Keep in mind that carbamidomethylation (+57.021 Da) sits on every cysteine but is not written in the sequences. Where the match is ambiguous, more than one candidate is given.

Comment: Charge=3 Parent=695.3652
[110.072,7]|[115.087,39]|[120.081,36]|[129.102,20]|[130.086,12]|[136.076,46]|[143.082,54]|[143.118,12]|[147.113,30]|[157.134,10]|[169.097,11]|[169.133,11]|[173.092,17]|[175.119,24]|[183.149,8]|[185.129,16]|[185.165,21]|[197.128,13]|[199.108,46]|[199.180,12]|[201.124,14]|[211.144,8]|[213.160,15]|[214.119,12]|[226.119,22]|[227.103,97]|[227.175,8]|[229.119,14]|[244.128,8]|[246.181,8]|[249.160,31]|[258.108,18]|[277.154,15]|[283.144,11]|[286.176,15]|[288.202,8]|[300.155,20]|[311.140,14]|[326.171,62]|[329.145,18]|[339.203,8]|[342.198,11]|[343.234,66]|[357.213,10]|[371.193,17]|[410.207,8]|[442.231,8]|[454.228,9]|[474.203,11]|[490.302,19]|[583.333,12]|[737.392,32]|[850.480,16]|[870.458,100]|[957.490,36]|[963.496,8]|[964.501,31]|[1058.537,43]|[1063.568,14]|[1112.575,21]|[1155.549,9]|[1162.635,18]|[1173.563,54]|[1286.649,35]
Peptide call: AAADLATALLDTSPW[Trp->Kynurenin]SAHLR
Confidence: strong
Formula: C91H146N26O30 | Calculated monoisotopic mass: 2083.0698 Da | Precursor error: +1.9 ppm | Intensity explained: 39% | Order taken from the database: A6-L9, P14-W15, S16-H18
What each peak is:
- 870.458: y7
- 1173.563: y10
- 143.082: b2
- 1058.537: y9
- 115.087: a2
- 957.490: y8
- 1286.649: y11
- 175.119: y1
- 226.119: internal ATA-H2O
- 300.155: internal ADL
- 258.108: internal AAD
- 329.145: b4
- 371.193: internal AADL
- 286.176: internal LAT
- 214.119: b3
- 583.333: y5
- 357.213: internal LATA
- 1155.549: y10-H2O
- 442.231: b5
- 288.202: y2
- 244.128: internal ATA
- 110.072: imm. H

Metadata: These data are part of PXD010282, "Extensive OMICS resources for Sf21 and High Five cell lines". The study's record names Spodoptera frugiperda and Trichoplusia ni. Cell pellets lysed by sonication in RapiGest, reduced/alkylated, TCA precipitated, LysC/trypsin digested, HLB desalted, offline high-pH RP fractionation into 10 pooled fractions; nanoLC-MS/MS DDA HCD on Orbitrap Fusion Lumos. Sample details: strain: Sf21; material: cells; extract: tryptic peptides, high pH reversed-phase prefractionated; method: MaxQuant Andromeda peak list, HCD FTMS. Digested with trypsin. These are deconvoluted peaks, so an ion of higher charge, the precursor included, can appear at its 1+ m/z.